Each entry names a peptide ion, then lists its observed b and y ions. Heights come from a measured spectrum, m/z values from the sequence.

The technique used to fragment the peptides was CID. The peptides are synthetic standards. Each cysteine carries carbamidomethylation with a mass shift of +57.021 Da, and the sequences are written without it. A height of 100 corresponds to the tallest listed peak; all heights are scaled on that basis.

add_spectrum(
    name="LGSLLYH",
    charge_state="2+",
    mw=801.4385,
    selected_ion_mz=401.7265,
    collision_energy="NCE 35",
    mass_to_charge=[156.077, 171.113, 258.145, 316.674, 319.140, 371.229, 432.224, 484.313, 545.308, 632.340, 689.362],
    rel=[17, 33, 17, 17, 25, 25, 42, 17, 33, 100, 67],
    label=["y1", "b2", "b3", "y5^2", "y2", "b4", "y3", "b5", "y4", "y5", "y6"]
)

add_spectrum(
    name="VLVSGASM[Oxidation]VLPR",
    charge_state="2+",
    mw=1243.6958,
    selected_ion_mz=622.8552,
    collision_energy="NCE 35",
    mass_to_charge=[213.160, 272.172, 312.228, 385.256, 399.260, 456.282, 467.245, 484.324, 516.779, 527.319, 573.321, 614.351, 631.360, 718.392, 761.386, 789.429, 846.450, 860.455, 933.482, 973.539, 1032.551, 1070.591],
    rel=[8, 86, 5, 21, 6, 3, 3, 6, 29, 8, 3, 30, 3, 14, 8, 9, 19, 19, 27, 100, 11, 3],
    label=["b2", "y2", "b3", "y3", "b4", "b5", "y9^2", "y4", "y10^2", "b6", "y11^2", "b7", "y5", "y6", "b8", "y7", "y8", "b9", "y9", "b10", "y10", "b11"]
)

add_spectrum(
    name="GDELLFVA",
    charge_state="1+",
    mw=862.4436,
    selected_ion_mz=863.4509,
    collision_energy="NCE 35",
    mass_to_charge=[528.266, 562.360, 675.335, 774.403],
    rel=[8, 1, 26, 100],
    label=["b5", "y5", "b6", "b7"]
)

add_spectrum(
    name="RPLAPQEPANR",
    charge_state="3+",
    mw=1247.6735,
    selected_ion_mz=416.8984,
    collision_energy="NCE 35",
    mass_to_charge=[229.130, 254.161, 268.171, 289.162, 293.651, 332.200, 360.199, 367.245, 396.722, 406.206, 438.282, 445.248, 457.252, 498.267, 586.294, 663.394, 792.436],
    rel=[30, 2, 2, 3, 2, 15, 4, 2, 100, 19, 24, 1, 53, 1, 15, 4, 10],
    label=["y4^2", "b2", "b5^2", "y2", "y5^2", "b6^2", "y3", "b3", "b7^2", "y7^2", "b4", "b8^2", "y4", "y9^2", "y5", "b6", "b7"]
)

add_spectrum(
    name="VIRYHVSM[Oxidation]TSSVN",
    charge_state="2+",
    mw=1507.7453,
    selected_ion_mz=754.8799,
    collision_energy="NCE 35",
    mass_to_charge=[369.261, 406.193, 501.763, 507.241, 532.324, 552.287, 570.753, 595.803, 639.319, 648.804, 654.276, 669.383, 688.853, 705.346, 741.308, 768.452, 840.377, 855.484, 977.436, 1002.519, 1103.567, 1140.499, 1190.599, 1277.631],
    rel=[12, 2, 4, 4, 8, 10, 6, 31, 45, 16, 4, 27, 100, 8, 22, 69, 8, 8, 6, 14, 6, 12, 6, 2],
    label=["b3", "y4", "b8^2", "y5", "b4", "b9^2", "y10^2", "b10^2", "b11^2", "y11^2", "y6", "b5", "b12^2", "y12^2", "y7", "b6", "y8", "b7", "y9", "b8", "b9", "y10", "b10", "b11"]
)

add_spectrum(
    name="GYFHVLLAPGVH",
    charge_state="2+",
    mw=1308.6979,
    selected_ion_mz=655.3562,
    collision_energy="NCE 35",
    mass_to_charge=[368.160, 409.219, 451.250, 471.780, 480.257, 499.777, 505.219, 528.287, 545.314, 577.821, 593.341, 604.288, 626.846, 706.425, 717.372, 805.493, 830.456, 901.493, 942.552, 1154.636],
    rel=[2, 100, 2, 35, 75, 3, 19, 8, 19, 11, 41, 82, 40, 98, 38, 35, 83, 97, 9, 27],
    label=["b3", "y4", "b8^2", "y9^2", "y5", "b9^2", "b4", "b10^2", "y10^2", "b11^2", "y6", "b5", "y11^2", "y7", "b6", "y8", "b7", "b8", "y9", "b11"]
)

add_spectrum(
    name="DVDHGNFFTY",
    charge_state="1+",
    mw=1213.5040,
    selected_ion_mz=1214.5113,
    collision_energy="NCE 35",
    mass_to_charge=[467.188, 524.210, 638.253, 748.330, 785.321, 885.389, 932.390, 1000.416, 1033.437, 1099.484],
    rel=[13, 10, 28, 3, 80, 40, 100, 22, 47, 15],
    label=["b4", "b5", "b6", "y6", "b7", "y7", "b8", "y8", "b9", "y9"]
)

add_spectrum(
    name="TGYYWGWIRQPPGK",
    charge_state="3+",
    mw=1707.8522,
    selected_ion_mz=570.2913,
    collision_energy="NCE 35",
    mass_to_charge=[322.140, 398.240, 485.203, 491.285, 519.796, 612.835, 671.282, 694.367, 775.899, 804.410],
    rel=[11, 3, 3, 2, 12, 27, 2, 58, 100, 28],
    label=["b3", "y4", "b4", "y8^2", "y9^2", "y10^2", "b5", "y11^2", "y12^2", "y13^2"]
)

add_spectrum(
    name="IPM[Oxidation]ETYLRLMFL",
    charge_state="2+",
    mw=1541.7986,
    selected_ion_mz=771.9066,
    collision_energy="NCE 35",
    mass_to_charge=[279.170, 410.211, 478.275, 487.222, 510.763, 523.295, 567.305, 588.270, 632.825, 666.838, 679.396, 706.359, 715.365, 751.333, 792.480, 864.417, 955.543, 1020.518, 1056.591, 1133.602, 1185.634, 1264.643, 1332.669],
    rel=[15, 2, 1, 3, 7, 2, 14, 4, 29, 5, 15, 48, 100, 12, 10, 5, 10, 10, 11, 9, 9, 21, 9],
    label=["y2", "y3", "y7^2", "b4", "b8^2", "y4", "b9^2", "b5", "b10^2", "y10^2", "y5", "b11^2", "y11^2", "b6", "y6", "b7", "y7", "b8", "y8", "b9", "y9", "b10", "y10"]
)

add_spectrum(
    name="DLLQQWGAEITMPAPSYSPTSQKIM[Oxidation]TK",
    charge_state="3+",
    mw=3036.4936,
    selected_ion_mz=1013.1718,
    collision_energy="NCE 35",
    mass_to_charge=[342.202, 395.196, 426.236, 470.261, 508.280, 525.287, 568.803, 598.320, 636.375, 693.850, 742.377, 764.433, 777.895, 784.399, 841.420, 851.466, 891.942, 912.457, 942.466, 952.513, 999.008, 1041.500, 1049.566, 1063.529, 1099.048, 1127.558, 1136.598, 1154.584, 1220.598, 1255.632, 1265.618, 1284.627, 1299.661, 1322.160, 1348.657, 1386.672, 1395.677, 1405.199, 1446.201, 1461.741, 1483.725, 1554.762, 1651.815, 1782.876, 1901.910],
    rel=[3, 2, 1, 6, 2, 4, 5, 6, 2, 4, 34, 3, 3, 16, 6, 8, 19, 6, 61, 4, 24, 8, 7, 33, 14, 100, 10, 13, 77, 12, 13, 41, 3, 6, 19, 13, 2, 6, 2, 1, 4, 3, 2, 1, 1],
    label=["b3", "y3", "y7^2", "b4", "y4", "y9^2", "y10^2", "b5", "y5", "y12^2", "y13^2", "y6", "y14^2", "b6", "b7", "y7", "y16^2", "b8", "y17^2", "y8", "y18^2", "b9", "y9", "y19^2", "y20^2", "y21^2", "y10", "b10", "y22^2", "b11", "b23^2", "y23^2", "y11", "b24^2", "y24^2", "b12", "b25^2", "y25^2", "b26^2", "y26^2", "b13", "b14", "b15", "y16", "b17"]
)

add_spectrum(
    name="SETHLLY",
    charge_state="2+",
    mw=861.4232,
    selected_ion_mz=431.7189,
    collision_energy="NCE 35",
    mass_to_charge=[182.081, 217.082, 295.165, 318.130, 341.182, 408.249, 455.188, 568.273, 646.356, 681.357],
    rel=[60, 8, 4, 2, 9, 20, 5, 6, 19, 100],
    label=["y1", "b2", "y2", "b3", "b6^2", "y3", "b4", "b5", "y5", "b6"]
)

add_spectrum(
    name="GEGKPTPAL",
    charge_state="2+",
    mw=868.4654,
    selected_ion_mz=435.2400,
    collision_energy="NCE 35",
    mass_to_charge=[132.102, 187.071, 203.139, 244.093, 300.192, 334.174, 369.693, 372.188, 406.729, 498.292, 570.288, 626.387, 667.341, 683.409, 738.378],
    rel=[14, 37, 4, 1, 46, 11, 55, 15, 4, 24, 48, 4, 4, 100, 88],
    label=["y1", "b2", "y2", "b3", "y3", "b7^2", "b8^2", "b4", "y8^2", "y5", "b6", "y6", "b7", "y7", "b8"]
)

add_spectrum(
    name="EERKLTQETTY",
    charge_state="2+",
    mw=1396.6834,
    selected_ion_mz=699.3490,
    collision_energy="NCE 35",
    mass_to_charge=[259.092, 283.129, 379.214, 384.177, 415.194, 443.243, 507.764, 513.219, 543.289, 558.288, 570.306, 608.812, 634.828, 641.278, 656.373, 742.325, 757.420, 855.409, 885.479, 983.504, 1014.521, 1115.569, 1139.605],
    rel=[3, 29, 4, 10, 18, 9, 19, 13, 32, 40, 97, 87, 100, 15, 47, 9, 34, 4, 53, 12, 66, 19, 1],
    label=["b2", "y2", "b6^2", "y3", "b3", "b7^2", "b8^2", "y4", "b4", "b9^2", "y9^2", "b10^2", "y10^2", "y5", "b5", "y6", "b6", "y7", "b7", "y8", "b8", "b9", "y9"]
)

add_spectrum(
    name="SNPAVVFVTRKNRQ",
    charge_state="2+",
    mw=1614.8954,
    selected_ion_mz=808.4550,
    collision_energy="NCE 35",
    mass_to_charge=[299.135, 303.178, 370.172, 417.220, 451.270, 469.241, 524.804, 545.315, 568.309, 574.338, 600.348, 623.873, 657.370, 659.391, 701.417, 707.917, 715.377, 735.420, 764.939, 814.446, 901.533, 1048.601, 1071.595, 1147.669, 1199.690, 1246.738, 1313.732, 1414.828],
    rel=[2, 2, 9, 4, 6, 8, 2, 11, 5, 3, 1, 4, 3, 4, 7, 27, 8, 100, 4, 1, 3, 6, 8, 4, 6, 1, 5, 1],
    label=["b3", "y2", "b4", "y3", "y7^2", "b5", "y8^2", "y4", "b6", "y9^2", "b11^2", "y10^2", "b12^2", "y11^2", "y5", "y12^2", "b7", "b13^2", "y13^2", "b8", "y7", "y8", "b10", "y9", "b11", "y10", "b12", "y12"]
)